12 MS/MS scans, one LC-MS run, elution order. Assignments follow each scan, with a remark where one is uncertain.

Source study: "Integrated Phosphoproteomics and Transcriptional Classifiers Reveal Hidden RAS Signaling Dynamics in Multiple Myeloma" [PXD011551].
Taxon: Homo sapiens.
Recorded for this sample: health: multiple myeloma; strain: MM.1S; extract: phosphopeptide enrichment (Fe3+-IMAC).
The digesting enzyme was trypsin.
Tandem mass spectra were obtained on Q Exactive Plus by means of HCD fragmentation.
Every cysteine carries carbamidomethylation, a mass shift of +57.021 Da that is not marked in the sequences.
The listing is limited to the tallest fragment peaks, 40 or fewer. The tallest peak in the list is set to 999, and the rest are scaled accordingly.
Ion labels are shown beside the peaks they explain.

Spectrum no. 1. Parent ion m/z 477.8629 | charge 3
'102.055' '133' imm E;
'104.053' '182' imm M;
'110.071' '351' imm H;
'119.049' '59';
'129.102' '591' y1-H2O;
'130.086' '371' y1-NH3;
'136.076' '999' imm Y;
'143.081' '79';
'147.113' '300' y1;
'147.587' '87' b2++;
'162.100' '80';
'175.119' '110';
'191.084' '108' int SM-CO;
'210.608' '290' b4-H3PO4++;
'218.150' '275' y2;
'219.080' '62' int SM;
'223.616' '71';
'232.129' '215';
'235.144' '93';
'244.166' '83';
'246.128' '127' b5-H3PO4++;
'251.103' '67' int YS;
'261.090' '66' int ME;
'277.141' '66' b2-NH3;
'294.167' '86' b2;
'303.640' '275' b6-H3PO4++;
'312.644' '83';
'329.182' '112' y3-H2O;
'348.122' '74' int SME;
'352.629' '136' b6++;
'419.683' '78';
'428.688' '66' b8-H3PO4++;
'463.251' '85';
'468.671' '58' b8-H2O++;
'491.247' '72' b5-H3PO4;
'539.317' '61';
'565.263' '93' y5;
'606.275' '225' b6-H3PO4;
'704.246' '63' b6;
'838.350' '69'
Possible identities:
1. HRGS[Phospho]ADYSMEAK, 99%
Molecular formula: C55H87N18O23PS
Explained intensity: 82%
Source protein: Transducin-like enhancer protein 3 (TLE3, Q04726)
Location: 214-225
Protein's organism: Homo sapiens
Residues the ladder does not order: H1-R2, G3-D6, S8-E10

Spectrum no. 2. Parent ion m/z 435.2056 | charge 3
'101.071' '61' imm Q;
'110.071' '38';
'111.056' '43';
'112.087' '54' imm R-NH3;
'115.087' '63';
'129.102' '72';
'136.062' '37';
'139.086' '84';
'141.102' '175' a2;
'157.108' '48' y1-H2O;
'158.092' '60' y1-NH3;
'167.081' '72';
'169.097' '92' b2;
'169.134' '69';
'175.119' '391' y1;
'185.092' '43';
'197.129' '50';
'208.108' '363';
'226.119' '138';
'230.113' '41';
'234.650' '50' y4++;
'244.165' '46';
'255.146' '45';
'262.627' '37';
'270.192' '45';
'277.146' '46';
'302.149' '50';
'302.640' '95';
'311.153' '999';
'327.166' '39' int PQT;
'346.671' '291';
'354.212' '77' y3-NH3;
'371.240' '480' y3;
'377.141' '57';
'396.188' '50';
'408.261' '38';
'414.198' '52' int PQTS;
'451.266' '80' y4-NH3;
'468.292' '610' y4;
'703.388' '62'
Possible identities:
1. APQTSSS[Phospho]PPPVR, 35%
2. APQTSS[Phospho]SPPPVR, 25%
3. APQTS[Phospho]SSPPPVR, 20%
4. APQT[Phospho]SSSPPPVR, 10%
Source protein: Serine/arginine repetitive matrix protein 1 (SRRM1, Q8IYB3)
Location: 690-701
Protein's organism: Homo sapiens

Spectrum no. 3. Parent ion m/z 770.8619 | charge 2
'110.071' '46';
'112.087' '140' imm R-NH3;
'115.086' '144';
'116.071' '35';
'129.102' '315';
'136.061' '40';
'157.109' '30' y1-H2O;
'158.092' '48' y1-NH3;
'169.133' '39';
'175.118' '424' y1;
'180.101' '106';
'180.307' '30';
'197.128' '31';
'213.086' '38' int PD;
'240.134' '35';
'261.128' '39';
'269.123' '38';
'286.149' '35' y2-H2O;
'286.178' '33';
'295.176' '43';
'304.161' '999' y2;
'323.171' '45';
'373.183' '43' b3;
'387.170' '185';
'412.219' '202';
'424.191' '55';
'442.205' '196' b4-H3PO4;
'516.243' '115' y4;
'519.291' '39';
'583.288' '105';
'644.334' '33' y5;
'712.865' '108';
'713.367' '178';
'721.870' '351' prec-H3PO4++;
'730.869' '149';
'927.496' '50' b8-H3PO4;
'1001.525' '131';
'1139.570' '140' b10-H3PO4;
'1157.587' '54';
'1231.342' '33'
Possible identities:
1. ESRS[Phospho]PFLKPDER, 98%
Molecular formula: C63H102N19O24P
Explained intensity: 54%
Source protein: Splicing factor, arginine/serine-rich 19 (SCAF1, Q9H7N4)
Location: 871-882
Protein's organism: Homo sapiens
Residues the ladder does not order: E1-R3, S4-L7, P9-D10

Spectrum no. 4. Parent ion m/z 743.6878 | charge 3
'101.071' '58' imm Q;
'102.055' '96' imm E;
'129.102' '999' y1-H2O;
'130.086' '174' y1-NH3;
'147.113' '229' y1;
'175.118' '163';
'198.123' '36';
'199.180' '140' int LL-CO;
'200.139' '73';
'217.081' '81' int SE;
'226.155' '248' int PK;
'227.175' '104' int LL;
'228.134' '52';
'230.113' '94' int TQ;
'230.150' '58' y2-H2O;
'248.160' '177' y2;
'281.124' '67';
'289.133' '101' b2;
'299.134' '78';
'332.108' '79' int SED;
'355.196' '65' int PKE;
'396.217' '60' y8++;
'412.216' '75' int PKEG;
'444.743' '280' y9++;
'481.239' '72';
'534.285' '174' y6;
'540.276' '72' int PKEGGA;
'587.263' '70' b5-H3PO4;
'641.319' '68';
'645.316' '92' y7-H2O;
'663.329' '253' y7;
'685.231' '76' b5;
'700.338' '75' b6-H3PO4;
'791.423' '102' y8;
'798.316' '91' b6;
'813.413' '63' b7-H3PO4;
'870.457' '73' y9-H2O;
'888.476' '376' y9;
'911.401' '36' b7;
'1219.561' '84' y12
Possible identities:
1. KCS[Phospho]TQLLVSEDPKEGGATTK, 75%
2. KCST[Phospho]QLLVSEDPKEGGATTK, 25%
Source protein: Consortin (CNST, Q6PJW8)
Location: 291-310
Protein's organism: Homo sapiens

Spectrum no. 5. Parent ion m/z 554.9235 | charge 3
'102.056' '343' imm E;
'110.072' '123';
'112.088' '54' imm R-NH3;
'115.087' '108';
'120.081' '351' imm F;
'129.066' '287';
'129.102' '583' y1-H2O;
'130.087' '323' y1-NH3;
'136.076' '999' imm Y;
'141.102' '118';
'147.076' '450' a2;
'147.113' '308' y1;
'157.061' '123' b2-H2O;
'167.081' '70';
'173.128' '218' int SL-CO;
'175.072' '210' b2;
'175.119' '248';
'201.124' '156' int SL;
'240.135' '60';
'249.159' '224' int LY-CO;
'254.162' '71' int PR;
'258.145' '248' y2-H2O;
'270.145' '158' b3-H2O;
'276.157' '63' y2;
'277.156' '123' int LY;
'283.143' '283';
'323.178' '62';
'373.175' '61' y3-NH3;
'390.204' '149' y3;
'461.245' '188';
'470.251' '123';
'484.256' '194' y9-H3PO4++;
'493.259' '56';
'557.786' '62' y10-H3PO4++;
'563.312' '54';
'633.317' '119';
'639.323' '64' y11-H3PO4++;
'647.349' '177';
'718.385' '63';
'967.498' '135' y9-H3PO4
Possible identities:
1. SSLYFPRS[Phospho]PSANEK, 85%
2. SSLYFPRSPS[Phospho]ANEK, 15%
Molecular formula: C70H108N19O26P
Explained intensity: 73%
Source protein: F-BAR and double SH3 domains protein 2 (FCHSD2, O94868)
Location: 674-687
Protein's organism: Homo sapiens
Residues the ladder does not order: L3-A11

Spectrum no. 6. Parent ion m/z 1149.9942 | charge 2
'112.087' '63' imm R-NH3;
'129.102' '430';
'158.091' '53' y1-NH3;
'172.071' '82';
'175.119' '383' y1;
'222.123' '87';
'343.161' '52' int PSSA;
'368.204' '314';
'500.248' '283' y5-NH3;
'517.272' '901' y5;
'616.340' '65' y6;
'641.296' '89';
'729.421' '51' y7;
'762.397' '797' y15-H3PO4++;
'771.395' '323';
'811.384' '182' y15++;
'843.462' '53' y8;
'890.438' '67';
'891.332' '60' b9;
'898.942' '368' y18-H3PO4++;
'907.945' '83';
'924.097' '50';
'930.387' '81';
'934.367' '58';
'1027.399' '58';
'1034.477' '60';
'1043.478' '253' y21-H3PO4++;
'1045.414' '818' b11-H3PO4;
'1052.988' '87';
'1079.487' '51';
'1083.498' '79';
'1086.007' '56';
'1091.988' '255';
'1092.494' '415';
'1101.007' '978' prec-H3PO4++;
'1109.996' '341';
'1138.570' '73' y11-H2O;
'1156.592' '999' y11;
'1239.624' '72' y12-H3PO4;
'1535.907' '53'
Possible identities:
1. DSSDSADGRAT[Phospho]PSENLVPSSAR, 99%
Molecular formula: C87H144N29O42P
Explained intensity: 68%
Source protein: Cleavage and polyadenylation specificity factor subunit 7 (CPSF7, Q8N684)
Location: 193-214
Protein's organism: Homo sapiens
Residues the ladder does not order: D1-D7, G8-R9, A10-T11, P12-E14, P18-A21

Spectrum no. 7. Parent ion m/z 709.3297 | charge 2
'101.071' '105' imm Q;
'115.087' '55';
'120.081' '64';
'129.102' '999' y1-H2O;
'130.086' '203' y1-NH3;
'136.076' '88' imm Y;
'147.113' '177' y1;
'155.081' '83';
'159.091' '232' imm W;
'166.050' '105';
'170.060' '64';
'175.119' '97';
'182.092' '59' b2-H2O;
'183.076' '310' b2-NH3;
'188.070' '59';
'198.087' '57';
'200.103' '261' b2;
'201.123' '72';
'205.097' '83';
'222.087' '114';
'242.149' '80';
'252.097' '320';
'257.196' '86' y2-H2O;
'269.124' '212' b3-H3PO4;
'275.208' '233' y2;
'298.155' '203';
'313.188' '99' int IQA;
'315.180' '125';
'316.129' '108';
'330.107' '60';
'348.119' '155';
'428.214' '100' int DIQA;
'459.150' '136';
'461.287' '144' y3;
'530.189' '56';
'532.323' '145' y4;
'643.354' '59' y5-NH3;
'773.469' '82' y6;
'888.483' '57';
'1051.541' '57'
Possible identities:
1. AQS[Phospho]YDIQAWKK, 98%
Molecular formula: C61H93N16O21P
Explained intensity: 62%
Source protein: PH-interacting protein (PHIP, Q8WWQ0)
Location: 1313-1323
Protein's organism: Homo sapiens
Residues the ladder does not order: A1-Q2, S3-D5, I6-Q7

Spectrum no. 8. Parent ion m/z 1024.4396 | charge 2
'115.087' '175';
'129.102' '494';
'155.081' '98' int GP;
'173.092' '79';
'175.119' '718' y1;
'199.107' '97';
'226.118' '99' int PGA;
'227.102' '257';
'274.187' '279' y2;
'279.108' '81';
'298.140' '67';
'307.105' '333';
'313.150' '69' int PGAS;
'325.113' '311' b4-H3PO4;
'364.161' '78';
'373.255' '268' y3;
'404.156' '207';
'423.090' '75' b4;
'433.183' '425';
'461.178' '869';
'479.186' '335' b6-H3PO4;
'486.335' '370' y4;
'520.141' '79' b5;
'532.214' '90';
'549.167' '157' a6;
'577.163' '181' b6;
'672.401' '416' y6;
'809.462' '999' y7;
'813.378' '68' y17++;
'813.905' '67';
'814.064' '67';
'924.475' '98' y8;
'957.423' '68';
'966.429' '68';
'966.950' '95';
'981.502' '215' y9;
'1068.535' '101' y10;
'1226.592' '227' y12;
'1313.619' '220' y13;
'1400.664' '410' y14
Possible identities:
1. [Gln->pyro-Glu]-QS[Phospho]SGPGASSGTSGDHGELVVR, 55%
2. [Gln->pyro-Glu]-QSS[Phospho]GPGASSGTSGDHGELVVR, 40%
Source protein: Isoform 3 of Elongation factor 1-delta (EEF1D, P29692-3)
Location: 39-59
Protein's organism: Homo sapiens

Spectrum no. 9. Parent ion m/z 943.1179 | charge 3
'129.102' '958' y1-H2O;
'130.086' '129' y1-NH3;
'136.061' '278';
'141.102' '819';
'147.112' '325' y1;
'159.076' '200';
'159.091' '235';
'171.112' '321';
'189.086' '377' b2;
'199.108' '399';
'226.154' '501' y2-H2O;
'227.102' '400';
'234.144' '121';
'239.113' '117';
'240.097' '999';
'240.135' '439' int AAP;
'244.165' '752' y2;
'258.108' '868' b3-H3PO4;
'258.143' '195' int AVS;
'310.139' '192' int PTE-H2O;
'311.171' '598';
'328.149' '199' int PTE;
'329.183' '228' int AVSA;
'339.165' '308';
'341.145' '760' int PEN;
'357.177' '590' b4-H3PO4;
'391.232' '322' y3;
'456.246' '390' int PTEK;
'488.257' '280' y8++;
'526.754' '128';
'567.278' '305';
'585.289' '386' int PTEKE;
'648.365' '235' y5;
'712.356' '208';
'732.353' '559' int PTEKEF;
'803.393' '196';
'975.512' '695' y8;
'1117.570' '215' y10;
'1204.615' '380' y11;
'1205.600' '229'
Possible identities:
1. STS[Phospho]VPENPKSSASTAVSAAPTEKEFPK, 35%
2. STSVPENPKSSAS[Phospho]TAVSAAPTEKEFPK, 15%
3. STSVPENPKSS[Phospho]ASTAVSAAPTEKEFPK, 15%
4. STSVPENPKS[Phospho]SASTAVSAAPTEKEFPK, 10%

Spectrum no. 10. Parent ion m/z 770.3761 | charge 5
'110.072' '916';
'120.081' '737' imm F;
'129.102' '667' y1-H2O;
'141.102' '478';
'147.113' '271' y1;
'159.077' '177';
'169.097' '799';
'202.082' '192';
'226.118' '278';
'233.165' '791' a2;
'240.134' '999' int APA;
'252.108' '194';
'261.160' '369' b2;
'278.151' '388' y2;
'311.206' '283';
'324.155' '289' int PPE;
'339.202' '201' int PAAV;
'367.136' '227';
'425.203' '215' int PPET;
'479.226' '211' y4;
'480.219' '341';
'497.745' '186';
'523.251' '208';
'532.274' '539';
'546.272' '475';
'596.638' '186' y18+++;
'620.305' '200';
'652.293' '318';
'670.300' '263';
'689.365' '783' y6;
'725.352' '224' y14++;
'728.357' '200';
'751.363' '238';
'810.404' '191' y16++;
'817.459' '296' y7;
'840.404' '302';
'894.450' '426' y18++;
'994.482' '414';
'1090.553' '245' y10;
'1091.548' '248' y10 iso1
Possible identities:
1. IFPPETSASVAAT[Phospho]PPPSTASAPAAVNSSASADKPLSNMK, 30%
2. IFPPETSAS[Phospho]VAATPPPSTASAPAAVNSSASADKPLSNMK, 20%
3. IFPPETS[Phospho]ASVAATPPPSTASAPAAVNSSASADKPLSNMK, 15%
4. IFPPET[Phospho]SASVAATPPPSTASAPAAVNSSASADKPLSNMK, 10%

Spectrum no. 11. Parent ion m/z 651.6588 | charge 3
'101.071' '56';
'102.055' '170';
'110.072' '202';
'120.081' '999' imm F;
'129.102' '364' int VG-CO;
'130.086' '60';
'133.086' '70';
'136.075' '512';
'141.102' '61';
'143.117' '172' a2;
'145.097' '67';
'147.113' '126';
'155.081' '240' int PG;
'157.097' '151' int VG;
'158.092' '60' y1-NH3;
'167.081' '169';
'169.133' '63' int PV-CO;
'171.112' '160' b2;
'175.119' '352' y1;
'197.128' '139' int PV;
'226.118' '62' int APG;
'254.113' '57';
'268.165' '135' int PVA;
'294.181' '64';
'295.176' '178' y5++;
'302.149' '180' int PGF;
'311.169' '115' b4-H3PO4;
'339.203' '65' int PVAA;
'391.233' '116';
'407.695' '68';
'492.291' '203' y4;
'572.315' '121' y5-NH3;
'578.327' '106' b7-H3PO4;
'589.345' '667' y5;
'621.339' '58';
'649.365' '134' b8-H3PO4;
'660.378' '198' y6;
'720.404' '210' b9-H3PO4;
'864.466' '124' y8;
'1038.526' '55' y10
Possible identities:
1. AVGT[Phospho]PVAAAPSSGFAPGFLR, 98%
Molecular formula: C86H134N23O27P
Explained intensity: 74%
Source protein: mRNA decay activator protein ZFP36L2 (ZFP36L2, P47974)
Location: 35-54
Protein's organism: Homo sapiens
Residues the ladder does not order: A1-V2, G3-P10, G13-F14, G17-L19

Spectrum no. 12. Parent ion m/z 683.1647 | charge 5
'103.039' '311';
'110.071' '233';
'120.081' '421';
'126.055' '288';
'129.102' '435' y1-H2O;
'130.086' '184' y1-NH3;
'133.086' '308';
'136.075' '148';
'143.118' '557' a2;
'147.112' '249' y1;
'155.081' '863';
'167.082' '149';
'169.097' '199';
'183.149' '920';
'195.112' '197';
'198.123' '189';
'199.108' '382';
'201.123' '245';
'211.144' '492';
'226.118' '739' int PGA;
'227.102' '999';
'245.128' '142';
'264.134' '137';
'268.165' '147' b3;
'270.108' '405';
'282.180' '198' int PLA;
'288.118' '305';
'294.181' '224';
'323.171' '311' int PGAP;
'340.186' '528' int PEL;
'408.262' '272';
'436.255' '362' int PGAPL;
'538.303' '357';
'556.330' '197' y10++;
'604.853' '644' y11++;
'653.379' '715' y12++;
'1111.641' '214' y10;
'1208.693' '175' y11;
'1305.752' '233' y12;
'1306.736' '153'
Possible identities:
1. GIPLATGDTS[Phospho]PEPELLPGAPLPPPKEVINGNIK, 45%
2. GIPLAT[Phospho]GDTSPEPELLPGAPLPPPKEVINGNIK, 5%
3. GIPLATGDT[Phospho]SPEPELLPGAPLPPPKEVINGNIK, 5%